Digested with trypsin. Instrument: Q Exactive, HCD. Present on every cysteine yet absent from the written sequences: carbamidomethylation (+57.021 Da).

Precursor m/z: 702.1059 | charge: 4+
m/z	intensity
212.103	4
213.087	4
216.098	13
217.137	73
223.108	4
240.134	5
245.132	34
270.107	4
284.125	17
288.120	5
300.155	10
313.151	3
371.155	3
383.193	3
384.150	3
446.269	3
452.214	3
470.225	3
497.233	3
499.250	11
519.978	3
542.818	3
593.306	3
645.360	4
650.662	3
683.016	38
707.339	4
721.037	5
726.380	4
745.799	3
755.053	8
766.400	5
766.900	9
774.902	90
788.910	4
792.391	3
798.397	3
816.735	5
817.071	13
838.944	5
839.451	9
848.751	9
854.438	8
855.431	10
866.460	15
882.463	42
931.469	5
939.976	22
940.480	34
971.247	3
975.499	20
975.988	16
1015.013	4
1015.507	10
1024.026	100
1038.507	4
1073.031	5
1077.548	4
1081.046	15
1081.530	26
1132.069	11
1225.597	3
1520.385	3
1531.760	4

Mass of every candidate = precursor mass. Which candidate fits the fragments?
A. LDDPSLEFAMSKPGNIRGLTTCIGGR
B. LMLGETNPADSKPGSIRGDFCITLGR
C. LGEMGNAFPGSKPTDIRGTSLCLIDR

B. Tally of matched b and y ions: 0 for A, 17 for B and 1 for C.

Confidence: confident
Fragment assignments:
446.27,y4
866.46,y7
1038.51,y9
726.38,y13++
774.90,y14++
838.94,y15++
882.46,y16++
939.98,y17++
975.50,y18++
650.66,y18+++
1024.03,y19++
683.02,y19+++
1081.05,y20++
721.04,y20+++
816.74,y23+++
854.44,y24+++
245.13,b2
1531.76,y14-NH3
766.40,y14-NH3++
931.47,y17-NH3++
1015.01,y19-H2O++
1015.51,y19-NH3++
217.14,a2
212.10,internal-NP
216.10,internal-TN
270.11,internal-GET-H2O
284.13,internal-PAD
288.12,internal-GET
300.16,internal-LGE
313.15,internal-TNP
371.16,internal-PADS
499.25,internal-PADSK
766.90,y14-NH3++ 13C
839.45,y15++ 13C
940.48,y17++ 13C